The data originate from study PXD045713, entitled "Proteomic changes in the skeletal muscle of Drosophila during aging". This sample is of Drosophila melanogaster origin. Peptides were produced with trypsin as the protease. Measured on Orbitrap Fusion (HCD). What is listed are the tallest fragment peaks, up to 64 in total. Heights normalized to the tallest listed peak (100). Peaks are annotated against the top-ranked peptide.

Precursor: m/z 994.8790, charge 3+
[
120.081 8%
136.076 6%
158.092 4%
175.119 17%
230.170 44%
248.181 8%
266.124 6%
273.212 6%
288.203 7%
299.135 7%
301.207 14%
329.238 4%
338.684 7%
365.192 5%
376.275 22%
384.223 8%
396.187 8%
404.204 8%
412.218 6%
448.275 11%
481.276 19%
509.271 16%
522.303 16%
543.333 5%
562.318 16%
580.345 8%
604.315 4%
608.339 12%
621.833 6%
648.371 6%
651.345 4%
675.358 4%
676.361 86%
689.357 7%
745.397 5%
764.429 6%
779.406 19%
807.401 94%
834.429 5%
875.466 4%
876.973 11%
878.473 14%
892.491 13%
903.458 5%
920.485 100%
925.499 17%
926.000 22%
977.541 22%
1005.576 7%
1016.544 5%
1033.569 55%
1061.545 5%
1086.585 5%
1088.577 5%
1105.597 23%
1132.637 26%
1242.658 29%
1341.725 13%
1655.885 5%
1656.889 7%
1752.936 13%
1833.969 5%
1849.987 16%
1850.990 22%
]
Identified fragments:
mz,ion
120.081,immonium F
136.076,immonium Y
158.092,y(1)-NH3
175.119,y(1)
230.170,whole tag
266.124,internal HQ
273.212,a(1)
299.135,internal PGSG
301.207,b(1)
365.192,internal VHQ
396.187,internal PPGSG
412.218,internal PGSGI
448.275,b(2)
509.271,internal PPGSGI
522.303,y(4)
562.318,b(3)
621.833,y(10)++
648.371,a(4)
651.345,y(5)
676.361,b(4)
764.429,y(6)
779.406,a(5)
807.401,b(5)
876.973,y(16)++
878.473,y(7)
892.491,a(6)
903.458,b(6)-NH3
920.485,b(6)
925.499,y(17)++
926.000,y(17)++ 13C
977.541,y(8)
1005.576,a(7)
1016.544,b(7)-NH3
1033.569,b(7)
1088.577,y(9)-NH3
1105.597,y(9)
1132.637,b(8)
1242.658,y(10)
1341.725,y(11)
1655.885,y(15)
1656.889,y(15) 13C
1752.936,y(16)
1849.987,y(17)
1850.990,y(17) 13C
Suggested sequence: [TMT6plex]-AFNNMLIVPPGSGIVHQVNLEYLAR via the M+1 peak
ID confidence: 0.90
Calculated mass: 2980.6160 Da
Order not shown by the fragments: G11-I14, Y22-A24